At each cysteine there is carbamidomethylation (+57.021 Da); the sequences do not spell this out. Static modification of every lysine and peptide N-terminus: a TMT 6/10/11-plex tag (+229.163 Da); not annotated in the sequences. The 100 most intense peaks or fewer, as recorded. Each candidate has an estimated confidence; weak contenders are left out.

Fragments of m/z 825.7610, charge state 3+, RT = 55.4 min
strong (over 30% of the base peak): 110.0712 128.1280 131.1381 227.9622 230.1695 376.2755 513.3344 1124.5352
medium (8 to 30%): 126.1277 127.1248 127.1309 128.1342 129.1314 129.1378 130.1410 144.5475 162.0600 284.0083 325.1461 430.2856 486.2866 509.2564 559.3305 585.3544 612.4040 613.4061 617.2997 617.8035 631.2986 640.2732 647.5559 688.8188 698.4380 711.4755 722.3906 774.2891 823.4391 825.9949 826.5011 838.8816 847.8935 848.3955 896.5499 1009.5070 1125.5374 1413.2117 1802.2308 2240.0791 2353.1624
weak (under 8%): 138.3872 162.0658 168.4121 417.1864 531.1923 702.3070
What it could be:
1. TVEYTADDHNGFNAVVHK (confidence 99%)
Chemical formula: C104[13C]8H169N27[15N]2O34; Theoretical neutral mass: 2474.2596 Da; Precursor error: +0.6 ppm; Backbone bonds with an ion: 12 of 17; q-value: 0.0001; Stretches of unproven order: T1-V2, A6-D7, N10-F12, N13-A14
Explained peaks: 376.2755 y1, 513.3344 y2, 612.4040 y3, 711.4755 y4, 896.5499 y6, 430.2856 b2, 559.3305 b3, 722.3906 b4, 823.4391 b5, 1009.5070 b7, 1124.5352 b8, 631.2986 b9^2+, 838.8816 b13-NH3^2+, 110.0712 H immonium, 230.1695 intact tag, 126.1277 tag reporter, 127.1248 tag reporter, 127.1309 tag reporter, 128.1280 tag reporter, 128.1342 tag reporter, 129.1314 tag reporter, 129.1378 tag reporter, 130.1410 tag reporter, 131.1381 tag reporter, 613.4061 y3 iso1, 1125.5374 b8 iso1

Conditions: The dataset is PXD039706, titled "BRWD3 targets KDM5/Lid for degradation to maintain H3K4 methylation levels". Biological source: Drosophila melanogaster. Conditions of this sample: material: embryos; time: 18-24 h after egg laying; extract: anti-HA immunoprecipitation; mixed conditions: BRWD3-HA IP and Oregon-R control IP, 3 replicates each. The peptides come from proteins digested with trypsin. Run on Orbitrap Fusion, fragmented with HCD.